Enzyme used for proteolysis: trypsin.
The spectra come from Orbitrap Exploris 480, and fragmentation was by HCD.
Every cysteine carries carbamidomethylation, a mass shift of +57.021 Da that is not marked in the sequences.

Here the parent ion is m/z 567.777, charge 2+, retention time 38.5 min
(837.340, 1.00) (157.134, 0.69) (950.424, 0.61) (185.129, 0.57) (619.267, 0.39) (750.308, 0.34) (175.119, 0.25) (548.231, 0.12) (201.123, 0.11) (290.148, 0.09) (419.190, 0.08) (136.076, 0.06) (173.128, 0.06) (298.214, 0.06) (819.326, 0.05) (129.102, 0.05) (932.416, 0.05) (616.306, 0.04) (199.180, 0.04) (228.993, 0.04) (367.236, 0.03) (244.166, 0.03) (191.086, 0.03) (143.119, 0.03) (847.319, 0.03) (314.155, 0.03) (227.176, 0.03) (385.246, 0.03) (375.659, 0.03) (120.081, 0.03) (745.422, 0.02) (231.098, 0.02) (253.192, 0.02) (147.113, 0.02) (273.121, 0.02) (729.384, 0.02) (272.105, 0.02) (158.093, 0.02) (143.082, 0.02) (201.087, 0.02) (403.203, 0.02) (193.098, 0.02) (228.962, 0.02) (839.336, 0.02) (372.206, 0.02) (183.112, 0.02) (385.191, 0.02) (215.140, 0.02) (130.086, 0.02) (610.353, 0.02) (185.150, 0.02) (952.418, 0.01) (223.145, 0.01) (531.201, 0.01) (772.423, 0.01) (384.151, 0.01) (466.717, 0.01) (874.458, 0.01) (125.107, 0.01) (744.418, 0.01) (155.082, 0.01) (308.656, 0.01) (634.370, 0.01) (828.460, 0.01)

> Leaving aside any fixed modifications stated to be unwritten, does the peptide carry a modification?
No modification to report.

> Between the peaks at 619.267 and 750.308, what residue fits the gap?
The match is methionine (M): gap 131.041, residue mass 131.040.

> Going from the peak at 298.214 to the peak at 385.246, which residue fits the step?
gap=87.032; residue=serine (S); residue mass=87.032

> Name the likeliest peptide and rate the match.
ALLSMAEEDR
Est. probability: 99%
Could also be: none

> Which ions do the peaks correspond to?
175.119 [y_1]; 290.148 [y_2]; 419.190 [y_3]; 548.231 [y_4]; 619.267 [y_5]; 750.308 [y_6]; 375.659 [y_6(2+)]; 837.340 [y_7]; 950.424 [y_8]; 185.129 [b_2]; 298.214 [b_3]; 385.246 [b_4]; 158.093 [y_1-NH3]; 273.121 [y_2-NH3]; 531.201 [y_4-NH3]; 819.326 [y_7-H2O]; 932.416 [y_8-H2O]; 466.717 [y_8-H2O(2+)]; 367.236 [b_4-H2O]; 157.134 [a_2]; 173.128 [LS-CO internal]; 183.112 [LS-H2O internal]; 199.180 [LL-CO internal]; 201.087 [AE internal]; 201.123 [LS internal]; 227.176 [LL internal]; 403.203 [LSMA internal]

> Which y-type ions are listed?
y1, y2, y3, y4, y5, y6, y7 and y8.

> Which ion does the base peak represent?
The ion at m/z 837.340 is y_7, corresponding to the last 7 residues (SMAEEDR), charge 1+.